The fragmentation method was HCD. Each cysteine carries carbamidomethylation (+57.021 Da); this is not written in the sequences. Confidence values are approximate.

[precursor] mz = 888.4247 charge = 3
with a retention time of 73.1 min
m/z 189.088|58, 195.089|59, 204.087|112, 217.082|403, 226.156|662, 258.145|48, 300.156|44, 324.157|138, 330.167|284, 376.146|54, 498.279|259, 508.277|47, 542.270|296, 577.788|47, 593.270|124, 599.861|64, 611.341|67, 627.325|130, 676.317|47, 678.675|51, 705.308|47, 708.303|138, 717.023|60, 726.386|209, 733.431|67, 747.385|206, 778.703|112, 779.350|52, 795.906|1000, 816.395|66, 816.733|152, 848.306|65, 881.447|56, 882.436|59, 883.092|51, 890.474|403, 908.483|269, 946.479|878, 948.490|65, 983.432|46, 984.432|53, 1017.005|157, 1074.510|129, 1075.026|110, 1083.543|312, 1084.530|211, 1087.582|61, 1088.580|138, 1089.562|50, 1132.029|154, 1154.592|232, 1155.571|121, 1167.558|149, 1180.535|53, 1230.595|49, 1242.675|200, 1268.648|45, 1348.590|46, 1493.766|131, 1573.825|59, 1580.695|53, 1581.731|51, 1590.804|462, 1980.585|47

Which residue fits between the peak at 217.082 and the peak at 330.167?
It works out to 113.085, which fits leucine or isoleucine (L/I) (residue mass 113.084).

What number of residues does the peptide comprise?
Number of residues: 24.

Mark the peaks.
498.279 y_4, 627.325 y_5, 726.386 y_6, 946.479 y_8, 1083.543 y_9, 542.270 y_9²⁺, 1154.592 y_10, 577.788 y_10²⁺, 1493.766 y_13, 747.385 y_13²⁺, 1590.804 y_14, 795.906 y_14²⁺, 908.483 y_16²⁺, 1017.005 y_18²⁺, 1074.510 y_19²⁺, 1132.029 y_20²⁺, 1167.558 y_21²⁺, 778.703 y_21³⁺, 816.395 y_22³⁺, 217.082 b_2, 330.167 b_3, 848.306 b_8, 1580.695 b_15, 189.088 a_2, 882.436 precursor-H2O³⁺, 195.089 internal HG, 226.156 internal PK, 300.156 internal DIA, 324.157 internal PPE, 508.277 internal PPEIA, 816.733 y_22³⁺ iso1

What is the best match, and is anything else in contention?
1. TDIADDGCPKPPEIAHGYVEHSVR [confident, 99%]